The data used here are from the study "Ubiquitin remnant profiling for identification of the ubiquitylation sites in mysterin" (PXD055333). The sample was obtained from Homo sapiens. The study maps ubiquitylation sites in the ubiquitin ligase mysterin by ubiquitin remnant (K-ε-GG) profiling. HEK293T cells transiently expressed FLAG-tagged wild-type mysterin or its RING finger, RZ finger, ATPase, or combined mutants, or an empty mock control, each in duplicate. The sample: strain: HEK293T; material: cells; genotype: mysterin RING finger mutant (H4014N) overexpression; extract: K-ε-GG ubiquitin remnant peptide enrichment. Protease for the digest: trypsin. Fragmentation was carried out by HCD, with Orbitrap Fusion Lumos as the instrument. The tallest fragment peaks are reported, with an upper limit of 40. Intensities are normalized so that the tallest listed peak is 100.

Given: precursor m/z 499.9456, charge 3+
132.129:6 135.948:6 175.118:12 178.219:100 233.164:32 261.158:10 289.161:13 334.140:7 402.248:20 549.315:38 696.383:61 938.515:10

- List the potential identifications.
  LFEGLK[GG]FFLNR, secure, 99%

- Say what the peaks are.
  175.118,y1
233.164,a2
261.158,b2
289.161,y2
334.140,int. FEG
402.248,y3
549.315,y4
696.383,y5
938.515,y6

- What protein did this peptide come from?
  Pescadillo homolog (PES1, O00541), residues 326 to 336.

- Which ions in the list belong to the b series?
  b2.

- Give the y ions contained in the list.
  y1, y2, y3, y4, y5 and y6.

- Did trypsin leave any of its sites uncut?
  No missed sites.